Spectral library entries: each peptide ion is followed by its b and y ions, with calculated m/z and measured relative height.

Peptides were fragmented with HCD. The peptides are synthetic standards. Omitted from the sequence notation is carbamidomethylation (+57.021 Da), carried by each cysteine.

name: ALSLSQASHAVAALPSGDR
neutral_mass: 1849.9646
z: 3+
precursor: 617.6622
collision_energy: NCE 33
mz: [175.119,185.128,266.130,272.160,347.167,434.199,448.235,483.754,531.252,533.288,547.291,568.807,590.807,626.326,644.336,690.355,715.373,733.871,752.910,781.420,786.410,790.413,833.929,885.479,895.463,956.516,966.500,1065.569,1093.575,1136.606,1180.607,1207.643,1251.644]
intensity: [1500,2700,1700,1400,300,900,300,500,9999,400,600,200,300,400,1600,400,1999,2600,800,200,3798,1000,4199,2099,300,2199,900,400,800,800,900,900,400]
label: ["y1+","b2+","y5++","b3+","y3+","y4+","b9++","b10++","y5+","b11++","y11++","b12++","y12++","y13++","y6+","y14++","y7+","y15++","b16++","b17++","y8+","y16++","y17++","y9+","b9+","y10+","b10+","b11+","y11+","b12+","y12+","b13+","y13+"]

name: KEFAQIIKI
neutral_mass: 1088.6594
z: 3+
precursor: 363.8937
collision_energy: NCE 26
mz: [132.102,243.686,258.145,260.197,373.281,405.213,476.250,486.365,604.309,717.393]
intensity: [2083,416,1805,9999,5830,8053,6664,3054,3193,555]
label: ["y1+","y4++","b2+","y2+","y3+","b3+","b4+","y4+","b5+","b6+"]

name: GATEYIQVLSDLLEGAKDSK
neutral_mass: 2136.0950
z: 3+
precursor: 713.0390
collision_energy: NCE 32
mz: [129.066,147.113,230.114,234.145,303.166,349.172,359.156,367.688,424.230,477.267,480.772,522.219,538.285,548.304,581.801,605.325,635.304,638.343,687.877,734.368,751.907,763.362,808.449,847.452,862.430,889.980,954.502,960.536,975.515,1005.026,1075.563,1162.595,1275.679,1374.747,1502.806]
intensity: [1999,1200,5600,9999,300,2400,1999,300,500,2300,800,2099,600,1100,3000,8500,1200,5297,5297,8998,9101,300,8598,6498,500,7099,2400,3501,200,1500,3200,9901,7997,4299,900]
label: ["b2+","y1+","b3+","y2+","y6++","y3+","b4+","y7++","y8++","y4+","y9++","b5+","y10++","y5+","y11++","y6+","b6+","y12++","y13++","y7+","y14++","b7+","y15++","y8+","b8+","y16++","y17++","y9+","b9+","y18++","y10+","y11+","y12+","y13+","y14+"]

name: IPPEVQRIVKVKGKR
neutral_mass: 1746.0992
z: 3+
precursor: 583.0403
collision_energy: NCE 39
mz: [175.119,211.144,303.214,360.235,488.330,542.377,587.399,606.407,655.941,715.494,720.462,768.988,814.562,817.515,927.646]
intensity: [2199,500,100,400,400,200,500,200,1600,400,1100,9999,300,1100,400]
label: ["y1+","b2+","y2+","y3+","y4+","y9++","y5+","y10++","y11++","y6+","y12++","y13++","y7+","y14++","y8+"]

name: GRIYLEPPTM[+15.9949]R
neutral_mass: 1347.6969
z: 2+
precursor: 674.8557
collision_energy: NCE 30
mz: [175.119,214.130,327.214,415.232,490.277,520.255,603.361,617.308,732.404,746.350,859.434,1022.498,1027.557,1135.582,1174.593]
intensity: [1700,1100,200,200,200,200,500,5297,9999,600,300,200,500,600,400]
label: ["y1+","b2+","b3+","b7++","b4+","y4+","b5+","y5+","b6+","y6+","y7+","y8+","b9+","y9+","b10+"]

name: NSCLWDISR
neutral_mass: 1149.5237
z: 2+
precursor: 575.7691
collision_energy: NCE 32
mz: [175.119,202.082,262.151,362.113,375.235,490.262,676.341,789.425,949.456,1036.488]
intensity: [2099,1600,1300,2500,3200,3798,9999,6098,4199,500]
label: ["y1+","b2+","y2+","b3+","y3+","y4+","y5+","y6+","y7+","y8+"]

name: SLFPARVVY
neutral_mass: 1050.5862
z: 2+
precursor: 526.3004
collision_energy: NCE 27
mz: [182.081,201.123,281.150,348.192,352.708,426.242,607.356,704.409,771.451,851.477,870.520]
intensity: [900,3401,100,900,3100,3501,600,9999,300,2900,600]
label: ["y1+","b2+","y2+","b3+","y6++","y7++","y5+","y6+","b7+","y7+","b8+"]

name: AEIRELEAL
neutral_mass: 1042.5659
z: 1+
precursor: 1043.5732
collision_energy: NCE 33
mz: [201.087,314.171,470.272,599.315,712.399,730.409,841.441,843.493,912.479]
intensity: [800,400,1300,600,600,1300,3100,9999,1000]
label: ["b2+","b3+","b4+","b5+","b6+","y6+","b7+","y7+","b8+"]

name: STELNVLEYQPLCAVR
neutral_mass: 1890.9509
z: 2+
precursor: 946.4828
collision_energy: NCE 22
mz: [175.119,274.187,318.130,345.224,431.214,505.255,545.257,618.339,644.325,715.392,731.380,757.409,787.922,843.451,852.443,886.452,1006.514,1049.515,1135.556,1177.573,1248.641,1347.709,1387.710,1461.752,1547.741,1574.836,1618.778,1717.847]
intensity: [1000,400,1000,800,900,900,1300,200,4599,9398,300,1600,700,4599,300,1800,6201,1800,6601,2800,9999,2099,400,1999,300,200,100,500]
label: ["y1+","y2+","b3+","y3+","b4+","y4+","b5+","y5+","b6+","y6+","y12++","b7+","y13++","y7+","y14++","b8+","y8+","b9+","y9+","b10+","y10+","y11+","b12+","y12+","b13+","y13+","b14+","b15+"]